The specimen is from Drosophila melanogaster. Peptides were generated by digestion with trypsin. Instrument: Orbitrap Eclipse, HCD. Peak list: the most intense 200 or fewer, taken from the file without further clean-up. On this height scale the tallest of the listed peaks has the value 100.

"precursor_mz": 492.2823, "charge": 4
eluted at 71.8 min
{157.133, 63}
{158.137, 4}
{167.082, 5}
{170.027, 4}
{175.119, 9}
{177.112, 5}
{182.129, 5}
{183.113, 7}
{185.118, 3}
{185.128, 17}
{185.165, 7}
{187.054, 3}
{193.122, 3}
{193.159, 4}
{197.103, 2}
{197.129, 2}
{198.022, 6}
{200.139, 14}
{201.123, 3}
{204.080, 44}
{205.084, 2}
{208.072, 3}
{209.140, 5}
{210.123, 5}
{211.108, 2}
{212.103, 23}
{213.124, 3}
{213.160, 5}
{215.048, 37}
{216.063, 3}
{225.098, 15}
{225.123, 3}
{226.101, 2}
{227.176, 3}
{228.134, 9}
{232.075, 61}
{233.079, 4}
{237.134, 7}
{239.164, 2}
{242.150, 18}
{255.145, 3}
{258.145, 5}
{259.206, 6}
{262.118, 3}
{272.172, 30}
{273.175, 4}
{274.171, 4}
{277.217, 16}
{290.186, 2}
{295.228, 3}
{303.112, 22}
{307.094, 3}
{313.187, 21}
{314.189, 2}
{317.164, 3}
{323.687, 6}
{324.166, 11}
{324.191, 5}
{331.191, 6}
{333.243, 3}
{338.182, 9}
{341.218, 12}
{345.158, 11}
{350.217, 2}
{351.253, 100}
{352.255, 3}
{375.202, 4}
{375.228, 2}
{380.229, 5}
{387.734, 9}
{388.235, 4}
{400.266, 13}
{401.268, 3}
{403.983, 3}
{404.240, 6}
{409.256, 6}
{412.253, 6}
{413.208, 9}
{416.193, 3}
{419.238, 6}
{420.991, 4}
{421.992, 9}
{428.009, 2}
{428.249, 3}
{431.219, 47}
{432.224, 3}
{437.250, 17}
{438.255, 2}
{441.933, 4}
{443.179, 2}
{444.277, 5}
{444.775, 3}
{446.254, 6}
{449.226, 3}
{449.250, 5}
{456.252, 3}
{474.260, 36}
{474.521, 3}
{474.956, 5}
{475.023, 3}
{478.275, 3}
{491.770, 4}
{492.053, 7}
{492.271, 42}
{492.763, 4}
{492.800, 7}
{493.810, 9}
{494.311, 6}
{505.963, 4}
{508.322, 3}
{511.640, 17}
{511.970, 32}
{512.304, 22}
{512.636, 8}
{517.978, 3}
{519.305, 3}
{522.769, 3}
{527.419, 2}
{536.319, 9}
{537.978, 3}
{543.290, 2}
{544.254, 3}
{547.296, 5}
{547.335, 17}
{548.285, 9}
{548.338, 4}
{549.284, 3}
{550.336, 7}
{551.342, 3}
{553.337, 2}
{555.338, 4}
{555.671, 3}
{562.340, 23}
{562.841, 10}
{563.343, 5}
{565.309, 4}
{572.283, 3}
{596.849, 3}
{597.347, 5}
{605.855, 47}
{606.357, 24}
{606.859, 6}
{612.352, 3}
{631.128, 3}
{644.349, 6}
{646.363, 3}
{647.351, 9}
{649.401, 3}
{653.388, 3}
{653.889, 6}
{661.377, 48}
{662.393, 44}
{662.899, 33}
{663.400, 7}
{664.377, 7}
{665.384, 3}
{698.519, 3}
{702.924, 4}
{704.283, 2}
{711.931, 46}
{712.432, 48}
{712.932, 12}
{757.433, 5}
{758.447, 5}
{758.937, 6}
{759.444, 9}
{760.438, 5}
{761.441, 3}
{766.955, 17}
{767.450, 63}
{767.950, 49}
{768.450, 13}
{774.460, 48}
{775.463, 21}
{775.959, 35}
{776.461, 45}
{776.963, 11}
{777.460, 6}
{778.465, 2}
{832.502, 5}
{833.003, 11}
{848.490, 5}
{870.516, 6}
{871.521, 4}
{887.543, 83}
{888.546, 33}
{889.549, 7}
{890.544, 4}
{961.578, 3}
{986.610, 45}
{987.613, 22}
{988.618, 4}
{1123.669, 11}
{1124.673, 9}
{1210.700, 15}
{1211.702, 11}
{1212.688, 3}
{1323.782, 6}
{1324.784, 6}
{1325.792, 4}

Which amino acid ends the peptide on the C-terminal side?
Arginine, written R.

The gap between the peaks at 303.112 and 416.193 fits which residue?
The difference is 113.081, which corresponds to leucine or isoleucine (L/I), residue mass 113.084.

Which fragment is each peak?
157.133 = int AI-CO, 158.137 = int AI-CO isotope, 175.119 = y(1), 183.113 = int LS-H2O, 185.128 = int AI, 185.165 = int VL-CO, 197.103 = int SH-CO, 200.139 = int QV-CO, 201.123 = int LS, 204.080 = a(2), 205.084 = a(2) isotope, 209.140 = int HV-CO, 213.160 = int VL, 225.098 = int SH, 226.101 = int SH isotope, 227.176 = int LL, 228.134 = int QV, 232.075 = b(2), 233.079 = b(2) isotope, 237.134 = int HV, 242.150 = int IQ, 255.145 = y(2)-NH3, 262.118 = int NF, 272.172 = y(2), 273.175 = y(2) isotope, 274.171 = y(4)^2, 303.112 = b(3), 313.187 = int AIQ, 314.189 = int AIQ isotope, 324.166 = int SHV, 331.191 = y(5)^2, 338.182 = int LSH, 341.218 = int IQV, 345.158 = int C(+57.02)AI, 350.217 = int HVL, 375.202 = int LNF, 375.228 = y(9)^3, 387.734 = y(6)^2, 388.235 = y(6)^2 isotope, 400.266 = y(3), 401.268 = y(3) isotope, 404.240 = y(10)^3, 412.253 = int AIQV, 416.193 = b(4), 428.249 = int QVLS, 437.250 = int VLSH, 438.255 = int VLSH isotope, 441.933 = y(11)^3, 444.277 = y(7)^2, 444.775 = y(7)^2 isotope, 474.521 = y(16)^4, 474.956 = y(12)^3, 544.254 = b(5), 547.335 = y(4), 548.338 = y(4) isotope, 555.338 = y(14)^3, 555.671 = y(14)^3 isotope, 562.340 = y(9)^2, 562.841 = y(9)^2 isotope, 563.343 = y(9)^2 2nd isotope, 596.849 = y(10)-H2O^2, 597.347 = y(10)-NH3^2, 605.855 = y(10)^2, 606.357 = y(10)^2 isotope, 606.859 = y(10)^2 2nd isotope, 644.349 = y(5)-NH3, 653.388 = y(11)-H2O^2, 653.889 = y(11)-NH3^2, 661.377 = y(5), 662.393 = y(11)^2, 662.899 = y(11)^2 isotope, 663.400 = y(11)^2 2nd isotope, 702.924 = y(12)-H2O^2, 711.931 = y(12)^2, 712.432 = y(12)^2 isotope, 712.932 = y(12)^2 2nd isotope, 757.433 = y(6)-NH3, 766.955 = y(13)-H2O^2, 767.450 = y(13)-NH3^2, 767.950 = y(13)-NH3^2 isotope, 768.450 = y(13)-NH3^2 2nd isotope, 774.460 = y(6), 775.463 = y(6) isotope, 775.959 = y(13)^2, 776.461 = y(13)^2 isotope, 776.963 = y(13)^2 2nd isotope, 777.460 = y(13)^2 3rd isotope, 832.502 = y(14)^2, 870.516 = y(7)-NH3, 871.521 = y(7)-NH3 isotope, 887.543 = y(7), 888.546 = y(7) isotope, 889.549 = y(7) 2nd isotope, 890.544 = y(7) 3rd isotope, 986.610 = y(8), 987.613 = y(8) isotope, 988.618 = y(8) 2nd isotope, 1123.669 = y(9), 1124.673 = y(9) isotope, 1210.700 = y(10), 1211.702 = y(10) isotope, 1323.782 = y(11), 1324.784 = y(11) isotope, 1325.792 = y(11) 2nd isotope

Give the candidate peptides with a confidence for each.
AC(+57.02)AIQVLSHVLLNFKPR
Probability correct: 0.99